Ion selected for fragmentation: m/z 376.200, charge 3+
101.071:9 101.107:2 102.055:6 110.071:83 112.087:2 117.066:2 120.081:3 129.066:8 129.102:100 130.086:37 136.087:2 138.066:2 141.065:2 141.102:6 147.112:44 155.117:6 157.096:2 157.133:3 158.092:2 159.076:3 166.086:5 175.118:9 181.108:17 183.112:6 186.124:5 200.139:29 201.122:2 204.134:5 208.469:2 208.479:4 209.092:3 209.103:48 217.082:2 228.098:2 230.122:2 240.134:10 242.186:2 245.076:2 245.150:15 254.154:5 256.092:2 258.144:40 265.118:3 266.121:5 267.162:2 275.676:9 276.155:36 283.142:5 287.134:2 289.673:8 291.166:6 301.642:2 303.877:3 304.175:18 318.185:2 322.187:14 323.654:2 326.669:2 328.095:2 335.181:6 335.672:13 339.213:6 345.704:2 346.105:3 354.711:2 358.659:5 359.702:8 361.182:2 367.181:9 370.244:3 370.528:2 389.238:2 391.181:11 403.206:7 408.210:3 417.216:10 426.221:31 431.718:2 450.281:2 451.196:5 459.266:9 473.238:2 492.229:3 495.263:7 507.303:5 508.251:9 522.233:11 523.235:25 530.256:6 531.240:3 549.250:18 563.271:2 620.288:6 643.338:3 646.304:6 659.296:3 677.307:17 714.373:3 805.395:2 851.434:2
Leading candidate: HALKGAGTN(deam)EK (99%)
Mods: deamidation on N9
Elemental formula: C47H79N15O17
Intensity explained: 70%
From protein: Annexin A5 (ANXA5, P08758)
Location: 98-108
Species: Homo sapiens
Measured neutral mass: 1125.578 Da
Matched peaks: int(GA-28) = 101.071, immonium K = 101.107, immonium E = 102.055, immonium H = 110.071, int(GA) = 129.066, y1-18 = 129.102, y1-17 = 130.086, int(GT-18) = 141.065, y1 = 147.112, int(GT) = 159.076, a2 = 181.108, int(KG) = 186.124, b2 = 209.103, int(TN(deam)) = 217.082, int(LK) = 242.186, int(N(deam)E) = 245.076, b5-18^2 = 245.150, b5^2 = 254.154, y2-18 = 258.144, y5-18^2 = 266.121, y2 = 276.155, int(GAGT) = 287.134, b6^2 = 289.673, y6-18^2 = 301.642, b3-18 = 304.175, b7^2 = 318.185, b3 = 322.187, b8-18^2 = 359.702, int(ALKG) = 370.244, y3 = 391.181, y8^2 = 403.206, b9-18^2 = 417.216, b9^2 = 426.221, b4 = 450.281, y4 = 492.229, y10^2 = 495.263, b5 = 507.303, y5-18 = 531.240, y5 = 549.250, y6 = 620.288, y7-18 = 659.296, y7 = 677.307, y8 = 805.395, b9 = 851.434

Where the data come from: This sample is of Homo sapiens origin. Experimental condition: material: right atrium biopsy; clinical group: mitral valve regurgitation; fraction: 8. Proteins were proteolysed with trypsin. The mass spectrometer used was Q Exactive, with HCD as the fragmentation method.